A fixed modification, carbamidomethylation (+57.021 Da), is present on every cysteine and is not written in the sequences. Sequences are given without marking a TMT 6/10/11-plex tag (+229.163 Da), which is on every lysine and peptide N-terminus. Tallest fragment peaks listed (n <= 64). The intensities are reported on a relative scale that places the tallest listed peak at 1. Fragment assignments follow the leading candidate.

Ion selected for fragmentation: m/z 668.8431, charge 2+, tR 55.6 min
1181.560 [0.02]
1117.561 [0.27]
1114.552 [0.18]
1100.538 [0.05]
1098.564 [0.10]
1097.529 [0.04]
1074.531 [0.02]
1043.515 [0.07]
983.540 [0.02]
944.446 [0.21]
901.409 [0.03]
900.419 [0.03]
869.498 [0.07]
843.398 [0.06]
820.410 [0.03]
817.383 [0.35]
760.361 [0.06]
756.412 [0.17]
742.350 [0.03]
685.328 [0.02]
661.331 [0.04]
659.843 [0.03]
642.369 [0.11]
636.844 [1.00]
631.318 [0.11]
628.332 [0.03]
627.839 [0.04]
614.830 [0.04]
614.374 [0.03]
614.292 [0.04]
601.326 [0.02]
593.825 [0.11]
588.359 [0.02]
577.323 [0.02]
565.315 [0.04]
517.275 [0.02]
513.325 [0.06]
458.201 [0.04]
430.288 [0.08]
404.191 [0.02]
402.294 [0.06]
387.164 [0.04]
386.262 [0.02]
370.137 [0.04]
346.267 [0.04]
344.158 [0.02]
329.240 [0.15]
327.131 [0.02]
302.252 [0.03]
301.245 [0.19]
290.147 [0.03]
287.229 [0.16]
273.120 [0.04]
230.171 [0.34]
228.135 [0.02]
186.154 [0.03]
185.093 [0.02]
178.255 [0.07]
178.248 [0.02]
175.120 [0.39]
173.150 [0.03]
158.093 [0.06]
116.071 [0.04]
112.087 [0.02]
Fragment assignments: 175.120 is y1, 290.147 is y2, 404.191 is y3, 517.275 is y4, 631.318 is y5, 760.361 is y6, 329.240 is b1, 430.288 is b2, 577.323 is b3, 820.410 is b5, 158.093 is y1-17, 273.120 is y2-17, 387.164 is y3-17, 614.292 is y5-17, 742.350 is y6-18, 843.398 is y7-64, 944.446 is y8-64, 513.325 is b3-64, 642.369 is b4-64, 756.412 is b5-64, 869.498 is b6-64, 983.540 is b7-64, 1098.564 is b8-64, 301.245 is a1, 402.294 is a2, 636.844 is prec-64(2+), 659.843 is prec-18(2+), 112.087 is imm. R-17, 230.171 is intact tag
Top hit: VTM(+15.99)Q(+0.98)NLNDR, probability 99%
Formula: C51[13C]4H94N15[15N]O20S
Mass error: +4.6 ppm
Explained intensity: 64%
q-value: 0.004

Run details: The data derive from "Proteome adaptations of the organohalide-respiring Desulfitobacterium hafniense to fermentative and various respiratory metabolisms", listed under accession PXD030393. Source species: Desulfitobacterium hafniense DCB-2. Cell pellets sonicated, SDS-solubilised, FASP digestion with Lys-C/trypsin, TMT10plex labelling, pooled, OFF-Gel fractionation into 12 fractions; nano RP C18 LC on Orbitrap Fusion Lumos, top-speed DDA with HCD. Sample details: strain: DCB-2; material: cells; extract: OFF-Gel peptide fraction; fraction: 02. The peptides result from digestion with trypsin. MS/MS on Orbitrap Fusion Lumos, fragmentation by HCD.